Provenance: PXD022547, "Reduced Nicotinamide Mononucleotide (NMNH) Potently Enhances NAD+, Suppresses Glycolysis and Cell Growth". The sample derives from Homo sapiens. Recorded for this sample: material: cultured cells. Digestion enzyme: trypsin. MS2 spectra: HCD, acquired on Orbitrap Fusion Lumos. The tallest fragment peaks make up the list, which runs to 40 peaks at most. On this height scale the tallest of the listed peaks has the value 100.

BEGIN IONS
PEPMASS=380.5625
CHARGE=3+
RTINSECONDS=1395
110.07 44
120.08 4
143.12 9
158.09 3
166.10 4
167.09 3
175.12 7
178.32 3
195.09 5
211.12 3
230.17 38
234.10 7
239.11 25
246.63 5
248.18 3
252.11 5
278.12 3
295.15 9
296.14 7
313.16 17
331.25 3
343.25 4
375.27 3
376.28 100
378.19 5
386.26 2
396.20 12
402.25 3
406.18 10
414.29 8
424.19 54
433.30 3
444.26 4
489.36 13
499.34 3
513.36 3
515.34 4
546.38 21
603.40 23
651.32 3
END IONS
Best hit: HTGQIGGLK[+229.1629] - 99%
Calculated monoisotopic mass: 1138.6661 Da
Mass error: -0.4 ppm
Bonds covered: 7 of 8
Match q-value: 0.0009
From protein: Threonine--tRNA ligase, mitochondrial (TARS2, Q9BW92)
Location: 247-255
Protein's organism: Homo sapiens
Neutral mass: 1138.666 Da
Fragment annotation: {"110.07": "immonium H", "211.12": "a2+", "230.17": "tag ion", "239.11": "b2+", "278.12": "b3-H2O+", "296.14": "b3+", "376.28": "y1+", "396.20": "a4+", "406.18": "b4-H2O+", "424.19": "b4+", "489.36": "y2+", "546.38": "y3+", "603.40": "y4+", "651.32": "b7+"}